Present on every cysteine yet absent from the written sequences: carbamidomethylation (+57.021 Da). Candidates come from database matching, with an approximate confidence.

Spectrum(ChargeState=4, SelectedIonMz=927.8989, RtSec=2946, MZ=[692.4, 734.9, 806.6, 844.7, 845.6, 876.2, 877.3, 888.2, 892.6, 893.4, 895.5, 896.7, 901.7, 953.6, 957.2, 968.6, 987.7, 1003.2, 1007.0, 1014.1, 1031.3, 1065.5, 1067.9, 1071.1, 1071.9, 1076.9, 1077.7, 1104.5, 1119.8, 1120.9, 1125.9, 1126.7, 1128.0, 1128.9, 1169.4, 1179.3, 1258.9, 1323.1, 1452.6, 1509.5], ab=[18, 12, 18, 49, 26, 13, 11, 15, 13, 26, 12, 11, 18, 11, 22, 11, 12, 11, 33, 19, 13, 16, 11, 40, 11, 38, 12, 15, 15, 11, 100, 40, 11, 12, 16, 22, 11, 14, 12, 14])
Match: WYAGAVHTHNVCAGYPQGGIDTCQGDSGGPLM(ox)CR (prob. 0.90)
Modified residues: oxidation on M32
Calculated mass: 3707.5762 Da
Order taken from the database: W1-Y15, P16-Q17, I20-D21, T22-C23, G25-D26, P30-L31, C33-R34
Identified fragments: b32³⁺ at 1125.9; b15²⁺ at 844.7; b31³⁺ at 1076.9; y8 at 893.4; b17²⁺ at 957.2; b19²⁺ at 1014.1; y5 at 692.4; y7 at 806.6; y10 at 1065.5; b29²⁺ at 1509.5; b28³⁺ at 987.7; b23²⁺ at 1258.9; b27³⁺ at 968.6; b21²⁺ at 1128.0

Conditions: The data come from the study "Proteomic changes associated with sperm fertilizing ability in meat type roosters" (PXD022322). The analysed material came from Gallus gallus. Sample details: material: spermatozoa. Proteins were subjected to digestion with trypsin. Measurements were performed with LTQ Orbitrap Velos as the instrument. Low-resolution MS/MS; allow 0.5 m/z on fragment masses.